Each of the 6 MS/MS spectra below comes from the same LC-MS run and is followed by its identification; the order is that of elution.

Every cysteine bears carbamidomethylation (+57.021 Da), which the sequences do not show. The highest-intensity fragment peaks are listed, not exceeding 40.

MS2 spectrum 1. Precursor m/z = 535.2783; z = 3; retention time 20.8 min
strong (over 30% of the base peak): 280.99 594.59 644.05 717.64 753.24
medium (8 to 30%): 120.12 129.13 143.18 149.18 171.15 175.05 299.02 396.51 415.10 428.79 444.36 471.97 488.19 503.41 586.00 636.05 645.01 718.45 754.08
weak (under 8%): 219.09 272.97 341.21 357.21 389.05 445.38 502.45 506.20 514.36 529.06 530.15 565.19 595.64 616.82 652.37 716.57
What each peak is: 175.05: y1 +R, 428.79: y7++, 594.59: y10++ +DES, 644.05: y11++ +V, 717.64: y12++ +F, 753.24: y13++ +A, 502.45: y13+++, 171.15: b2 +VA, 514.36: b5-H2O, 143.18: a2, 120.12: imm(F)
Peptide candidates:
1. VAFVDESGPKENRR (secure, 99%)

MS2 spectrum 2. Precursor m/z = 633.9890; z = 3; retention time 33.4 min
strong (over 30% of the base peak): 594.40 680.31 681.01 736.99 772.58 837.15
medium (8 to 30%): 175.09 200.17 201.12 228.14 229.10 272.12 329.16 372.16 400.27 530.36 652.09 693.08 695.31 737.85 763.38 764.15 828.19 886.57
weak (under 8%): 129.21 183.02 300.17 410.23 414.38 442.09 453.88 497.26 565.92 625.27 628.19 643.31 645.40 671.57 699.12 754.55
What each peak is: 175.09: y1 +R, 530.36: y4 +RAK, 645.40: y5 +D, 565.92: y10++, 594.40: y11++ +G, 652.09: y12++ +D, 680.31: y13++ +G, 736.99: y14++ +L, 772.58: y15++ +A, 837.15: y16++ +E, 886.57: y17++ +V, 129.21: b2 +GA, 228.14: b3 +V, 414.38: b10++, 671.57: y13-H2O++, 410.23: b5-H2O, 695.31: b8-H2O, 497.26: b12-H2O++, 200.17: a3, 329.16: a4, 400.27: a5
Peptide candidates:
1. GAVEALGDGGLAEDDRAKR (secure, 99%)

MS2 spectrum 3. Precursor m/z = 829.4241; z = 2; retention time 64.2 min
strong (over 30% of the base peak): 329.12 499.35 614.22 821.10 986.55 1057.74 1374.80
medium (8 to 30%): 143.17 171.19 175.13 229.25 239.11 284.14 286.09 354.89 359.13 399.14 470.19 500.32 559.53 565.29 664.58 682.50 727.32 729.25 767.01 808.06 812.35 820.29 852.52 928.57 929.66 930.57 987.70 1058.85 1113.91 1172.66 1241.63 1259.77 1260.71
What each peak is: 175.13: y1 +R, 329.12: y3 +GP, 499.35: y5 +AV, 614.22: y6 +D, 727.32: y7 +L, 929.66: y9 +TT, 986.55: y10 +G, 1057.74: y11 +A, 1172.66: y12 +D, 1259.77: y13 +S, 1374.80: y14 +D, 171.19: b2 +IG, 284.14: b3 +L, 399.14: b4 +D, 729.25: b8, 1241.63: y13-H2O, 812.35: b9-H2O, 143.17: a2, 820.29: precursor-H2O++, 500.32: y5 iso1, 987.70: y10 iso1, 1058.85: y11 iso1, 1260.71: y13 iso1
Peptide candidates:
1. IGLDSDAGTTLDAVGPR (secure, 99%)

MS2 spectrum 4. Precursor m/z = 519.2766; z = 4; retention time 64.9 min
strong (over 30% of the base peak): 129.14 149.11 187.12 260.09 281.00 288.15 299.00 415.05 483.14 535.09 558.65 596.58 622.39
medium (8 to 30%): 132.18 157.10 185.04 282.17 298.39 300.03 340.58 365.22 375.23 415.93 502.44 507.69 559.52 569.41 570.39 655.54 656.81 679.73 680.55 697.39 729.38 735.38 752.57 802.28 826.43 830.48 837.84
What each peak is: 375.23: y3 +AER, 569.41: y5 +GH, 697.39: y6 +Q, 826.43: y7 +E, 655.54: y12++, 483.14: y13+++ +H, 752.57: y14++ +G, 802.28: y15++ +V, 535.09: y15+++, 837.84: y16++ +A, 558.65: y16+++, 596.58: y17+++ +L, 288.15: b2 +TW, 157.10: y1-H2O, 260.09: a2
Peptide candidates:
1. TWLAVGHAVSLLEQGHAER (secure, 99%)

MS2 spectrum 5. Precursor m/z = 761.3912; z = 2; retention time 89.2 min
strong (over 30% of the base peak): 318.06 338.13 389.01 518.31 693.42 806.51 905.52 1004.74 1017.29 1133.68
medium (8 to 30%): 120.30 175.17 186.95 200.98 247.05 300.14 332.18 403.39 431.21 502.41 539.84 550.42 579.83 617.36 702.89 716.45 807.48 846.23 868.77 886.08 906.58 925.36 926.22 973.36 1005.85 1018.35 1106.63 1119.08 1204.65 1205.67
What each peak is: 175.17: y1 +R, 338.13: y2 +Y, 693.42: y5 +NQL, 806.51: y6 +L, 905.52: y7 +V, 1004.74: y8 +V, 1133.68: y9 +E, 1204.65: y10 +A, 186.95: b2 +DA, 318.06: b3 +M, 389.01: b4 +A, 518.31: b5 +E, 617.36: b6 +V, 716.45: b7 +V, 300.14: b3-H2O, 925.36: b9-H2O, 807.48: y6 iso1, 906.58: y7 iso1, 1005.85: y8 iso1
Peptide candidates:
1. DAMAEVVLNQLYR (secure, 99%)

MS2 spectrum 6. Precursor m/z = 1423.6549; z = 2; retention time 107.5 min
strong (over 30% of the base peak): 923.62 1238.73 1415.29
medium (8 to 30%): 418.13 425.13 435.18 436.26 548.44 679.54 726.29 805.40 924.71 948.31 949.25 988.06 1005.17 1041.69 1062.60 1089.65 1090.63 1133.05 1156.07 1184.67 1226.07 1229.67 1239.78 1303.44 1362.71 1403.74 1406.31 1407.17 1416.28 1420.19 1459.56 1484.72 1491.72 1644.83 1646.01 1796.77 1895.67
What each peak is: 548.44: y4, 679.54: y5 +M, 923.62: y7 +PF, 1238.73: y9 +WE, 1484.72: y11 +MD, 1644.83: y12 +C, 948.31: y14++ +HI, 1005.17: y15++ +N, 1089.65: b9, 1362.71: b11 +IC, 1184.67: b10-H2O, 924.71: y7 iso1, 1239.78: y9 iso1
Peptide candidates:
1. ELFFMGINHICMDWEPFMLPYR (probable, 90%)

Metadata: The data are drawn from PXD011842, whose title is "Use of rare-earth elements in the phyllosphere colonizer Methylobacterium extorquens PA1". The sample comes from Methylorubrum extorquens PA1. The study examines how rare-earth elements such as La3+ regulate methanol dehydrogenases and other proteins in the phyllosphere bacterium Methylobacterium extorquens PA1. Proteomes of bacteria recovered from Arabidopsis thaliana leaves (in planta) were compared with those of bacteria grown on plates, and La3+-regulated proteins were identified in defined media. Conditions of this sample: strain: PA1; material: bacterial cells. Protease: trypsin. Spectra from Orbitrap Fusion, fragmentation method HCD. Low-resolution MS/MS; allow 0.5 m/z on fragment masses.